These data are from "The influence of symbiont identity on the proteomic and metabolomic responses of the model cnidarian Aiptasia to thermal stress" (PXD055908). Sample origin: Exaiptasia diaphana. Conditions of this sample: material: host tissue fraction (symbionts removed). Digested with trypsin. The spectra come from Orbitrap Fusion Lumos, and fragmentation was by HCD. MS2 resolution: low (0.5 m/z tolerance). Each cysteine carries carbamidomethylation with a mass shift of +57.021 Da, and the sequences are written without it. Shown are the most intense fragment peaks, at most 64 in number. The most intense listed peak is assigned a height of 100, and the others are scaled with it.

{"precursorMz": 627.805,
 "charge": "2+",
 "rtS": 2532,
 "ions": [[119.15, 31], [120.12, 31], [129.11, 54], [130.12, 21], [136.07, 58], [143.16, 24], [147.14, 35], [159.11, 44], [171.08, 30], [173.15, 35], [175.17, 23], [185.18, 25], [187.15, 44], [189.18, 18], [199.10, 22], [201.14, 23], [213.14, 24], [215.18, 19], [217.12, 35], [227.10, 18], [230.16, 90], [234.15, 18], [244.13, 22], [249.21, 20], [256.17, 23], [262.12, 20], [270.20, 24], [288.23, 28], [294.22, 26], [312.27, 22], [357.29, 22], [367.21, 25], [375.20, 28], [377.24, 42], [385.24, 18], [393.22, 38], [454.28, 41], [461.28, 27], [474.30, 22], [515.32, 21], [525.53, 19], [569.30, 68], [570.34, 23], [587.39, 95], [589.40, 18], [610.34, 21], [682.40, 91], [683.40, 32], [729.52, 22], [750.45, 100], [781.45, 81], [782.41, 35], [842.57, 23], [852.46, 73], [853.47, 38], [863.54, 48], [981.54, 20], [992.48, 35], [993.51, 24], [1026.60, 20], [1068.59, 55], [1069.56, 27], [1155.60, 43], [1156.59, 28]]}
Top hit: VSSEAVIDCFK
Certainty: confident, 99%
PTMs: only the fixed ones; Calculated monoisotopic mass: 1253.5962 Da; Bond coverage: 10 of 10; From protein: EF-hand domain-containing protein (A0A913XLK2); Species: Exaiptasia diaphana; Order taken from the database: none
Interpreted peaks: 147.14 (y1); 294.22 (y2); 454.28 (y3); 569.30 (y4); 682.40 (y5); 781.45 (y6); 852.46 (y7); 981.54 (y8); 1068.59 (y9); 1155.60 (y10); 187.15 (b2); 474.30 (b5); 129.11 (y1-H2O); 256.17 (b3-H2O); 385.24 (b4-H2O); 159.11 (a2); 375.20 (a4); 120.12 (imm(F)); 570.34 (y4 iso1); 683.40 (y5 iso1); 782.41 (y6 iso1); 853.47 (y7 iso1); 1069.56 (y9 iso1); 1156.59 (y10 iso1)